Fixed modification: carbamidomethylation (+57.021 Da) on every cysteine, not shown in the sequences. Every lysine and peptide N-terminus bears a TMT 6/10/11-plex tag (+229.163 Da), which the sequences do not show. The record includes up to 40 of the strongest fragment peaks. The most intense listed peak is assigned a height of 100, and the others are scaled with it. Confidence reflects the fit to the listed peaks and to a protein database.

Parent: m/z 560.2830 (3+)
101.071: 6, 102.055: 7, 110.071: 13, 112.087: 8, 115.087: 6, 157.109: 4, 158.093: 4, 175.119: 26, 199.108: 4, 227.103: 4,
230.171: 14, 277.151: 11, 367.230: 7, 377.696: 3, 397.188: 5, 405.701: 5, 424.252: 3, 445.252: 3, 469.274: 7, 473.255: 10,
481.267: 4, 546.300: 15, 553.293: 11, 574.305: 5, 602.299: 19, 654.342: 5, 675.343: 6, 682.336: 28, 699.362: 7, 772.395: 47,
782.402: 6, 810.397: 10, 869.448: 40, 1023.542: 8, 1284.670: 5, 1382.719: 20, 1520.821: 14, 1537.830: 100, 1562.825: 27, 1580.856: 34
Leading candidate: HGEEQPPETAAQR (confidence 99%)
PTMs: only the fixed ones
Molecular formula: C67[13C]4H112N21[15N]O25
Calculated monoisotopic mass: 1677.8274 Da
Error: -0.1 ppm
Protein match: ERO1-like protein alpha (ERO1A, Q96HE7)
Species: Homo sapiens
Fragment annotation:
Q immonium	101.07
E immonium	102.06
H immonium	110.07
R-NH3 immonium	112.09
y1-H2O	157.11
y1-NH3	158.09
y1	175.12
internal PE-CO	199.11
internal PE	227.10
intact tag	230.17
b3^2	277.15
b1	367.23
y7-H2O^2	377.70
b5-NH3^2	397.19
b5^2	405.70
b2	424.25
y4	445.25
y5	546.30
b3	553.29
a4	654.34
y6	675.34
b4	682.34
y7	772.40
a5	782.40
b5	810.40
y8	869.45

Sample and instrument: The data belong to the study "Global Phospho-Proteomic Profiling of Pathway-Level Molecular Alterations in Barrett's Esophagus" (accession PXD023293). Derived from Homo sapiens. Sample conditions: material: esophageal biopsy; multiplexed: Barrett's esophagus, paired adjacent normal and non-Barrett's control biopsies. The proteins were cleaved with trypsin. Run on Q Exactive HF-X. Peaks come from MaxQuant's processed lists, in which most multiply charged fragments are given as 1+.